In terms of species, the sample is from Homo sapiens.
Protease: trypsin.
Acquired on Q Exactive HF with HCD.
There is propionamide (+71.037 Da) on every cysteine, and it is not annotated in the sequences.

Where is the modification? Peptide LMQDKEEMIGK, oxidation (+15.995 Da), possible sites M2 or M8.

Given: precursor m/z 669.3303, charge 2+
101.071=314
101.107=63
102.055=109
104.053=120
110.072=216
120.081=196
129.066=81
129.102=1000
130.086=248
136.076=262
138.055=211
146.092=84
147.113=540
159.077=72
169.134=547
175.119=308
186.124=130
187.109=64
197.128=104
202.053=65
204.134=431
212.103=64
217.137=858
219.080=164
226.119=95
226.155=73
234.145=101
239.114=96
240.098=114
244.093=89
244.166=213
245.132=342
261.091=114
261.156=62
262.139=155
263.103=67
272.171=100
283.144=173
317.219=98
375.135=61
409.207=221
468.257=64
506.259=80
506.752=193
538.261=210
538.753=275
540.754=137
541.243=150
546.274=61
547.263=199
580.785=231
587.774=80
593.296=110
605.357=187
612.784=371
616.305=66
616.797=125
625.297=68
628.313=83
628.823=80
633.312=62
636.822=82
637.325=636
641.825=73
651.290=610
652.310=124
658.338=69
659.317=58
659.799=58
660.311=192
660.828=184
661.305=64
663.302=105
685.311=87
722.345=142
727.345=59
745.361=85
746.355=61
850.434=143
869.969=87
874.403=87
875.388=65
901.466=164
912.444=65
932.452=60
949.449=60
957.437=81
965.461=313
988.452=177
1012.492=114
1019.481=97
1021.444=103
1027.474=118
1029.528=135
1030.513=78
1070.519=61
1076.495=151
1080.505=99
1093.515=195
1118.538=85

M8 accounts for b2 at 245.132, y9^2 at 547.263 and y8 at 965.461, which M2 cannot do. Site: M8. Peptide: LMQDKEEM[Oxidation]IGK.

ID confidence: 99%
Assignments: 147.113 (y1); 204.134 (y2); 317.219 (y3); 593.296 (y5); 722.345 (y6); 850.434 (y7); 965.461 (y8); 1093.515 (y9); 547.263 (y9^2); 612.784 (y10^2); 245.132 (b2); 745.361 (b6); 874.403 (b7); 129.102 (y1-18); 130.086 (y1-17); 186.124 (y2-18); 187.109 (y2-17); 658.338 (y6-64); 901.466 (y8-64); 1076.495 (y9-17); 538.261 (y9-18^2); 538.753 (y9-17^2); 580.785 (y10-64^2); 727.345 (b6-18); 957.437 (b8-64); 1070.519 (b9-64); 217.137 (a2); 637.325 (p-64^2); 375.135 (internal-MQD); 101.071 (Imm-Q); 101.107 (Imm-K); 102.055 (Imm-E); 104.053 (Imm-M)